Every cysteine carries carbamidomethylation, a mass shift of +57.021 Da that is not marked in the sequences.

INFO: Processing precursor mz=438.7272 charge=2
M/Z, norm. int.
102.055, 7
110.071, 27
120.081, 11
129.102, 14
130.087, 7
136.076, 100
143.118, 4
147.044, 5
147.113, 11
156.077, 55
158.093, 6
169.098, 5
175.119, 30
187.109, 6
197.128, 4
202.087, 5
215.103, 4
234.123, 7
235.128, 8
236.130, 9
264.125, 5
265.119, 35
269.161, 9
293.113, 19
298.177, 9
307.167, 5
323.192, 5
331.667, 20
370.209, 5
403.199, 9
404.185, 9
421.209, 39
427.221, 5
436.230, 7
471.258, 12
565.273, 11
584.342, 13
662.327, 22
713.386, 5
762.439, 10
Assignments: 156.077 (y1); 269.161 (y2); 370.209 (y3); 471.258 (y4); 236.130 (y4++); 584.342 (y5); 713.386 (y6); 293.113 (b2); 265.119 (a2); 102.055 (imm(E)); 110.071 (imm(H)); 136.076 (imm(Y))
Candidates:
#1 YEITTIH (prob. 0.99)
Mods: none; Molecular formula: C40H61N9O13; Calculated mass: 875.4389 Da; Bond coverage: 6 of 6; Precursor neutral mass: 875.440 Da; Order not fixed by the main ion series: none

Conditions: Recorded for this sample: organism: Plasmodium falciparum; strain: NF54; extract: streptavidin pull-down of biotinylated proteins; method: nanoLC-MS/MS Orbitrap Exploris 480 DDA positive mode. Enzymatic digestion was performed using trypsin. Method used for fragmentation: HCD.